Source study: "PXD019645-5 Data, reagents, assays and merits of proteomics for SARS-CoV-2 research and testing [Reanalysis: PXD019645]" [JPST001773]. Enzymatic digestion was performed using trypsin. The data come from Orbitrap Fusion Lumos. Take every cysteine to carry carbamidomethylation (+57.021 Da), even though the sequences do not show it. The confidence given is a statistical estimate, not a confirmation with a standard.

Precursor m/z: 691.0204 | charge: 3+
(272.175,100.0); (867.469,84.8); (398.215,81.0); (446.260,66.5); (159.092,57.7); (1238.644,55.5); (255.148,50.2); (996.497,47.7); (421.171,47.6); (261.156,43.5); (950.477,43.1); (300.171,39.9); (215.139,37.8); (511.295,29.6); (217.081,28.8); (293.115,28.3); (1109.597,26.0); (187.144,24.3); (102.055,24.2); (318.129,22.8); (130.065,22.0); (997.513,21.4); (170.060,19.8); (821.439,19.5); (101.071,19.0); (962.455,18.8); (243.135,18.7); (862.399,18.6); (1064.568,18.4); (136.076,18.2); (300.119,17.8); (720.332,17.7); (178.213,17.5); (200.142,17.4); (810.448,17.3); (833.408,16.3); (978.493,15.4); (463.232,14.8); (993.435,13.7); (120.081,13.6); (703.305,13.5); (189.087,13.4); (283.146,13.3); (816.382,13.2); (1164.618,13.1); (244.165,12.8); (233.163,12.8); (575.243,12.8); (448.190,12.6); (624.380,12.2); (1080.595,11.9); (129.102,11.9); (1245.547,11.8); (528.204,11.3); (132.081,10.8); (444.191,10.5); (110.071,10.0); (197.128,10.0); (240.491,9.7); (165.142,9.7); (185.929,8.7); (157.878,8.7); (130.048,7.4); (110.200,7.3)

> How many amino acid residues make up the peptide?
Its length is 17 residues.

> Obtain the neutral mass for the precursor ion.
2070.039 Da [(m/z − 1.00728) × 3].

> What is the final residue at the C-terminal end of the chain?
That is lysine (K).

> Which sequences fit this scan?
WLYEQIEIEGGEIIHNK, very strong

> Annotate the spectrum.
a2 at 272.175; y8 at 867.469; y3 at 398.215; W immonium at 159.092; y11 at 1238.644; y9 at 996.497; internal YEQ at 421.171; y2 at 261.156; b2 at 300.171; internal IE-28 at 215.139; y4 at 511.295; internal YE at 293.115; y10 at 1109.597; E immonium at 102.055; Q immonium at 101.071; b7 at 962.455; internal IE at 243.135; Y immonium at 136.076; b5 at 720.332; y7 at 810.448; b6 at 833.408; y9-18 at 978.493; b3 at 463.232; b5-17 at 703.305; b6-17 at 816.382; y5 at 624.380; y1-18 at 129.102; H immonium at 110.071

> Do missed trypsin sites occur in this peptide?
None were missed.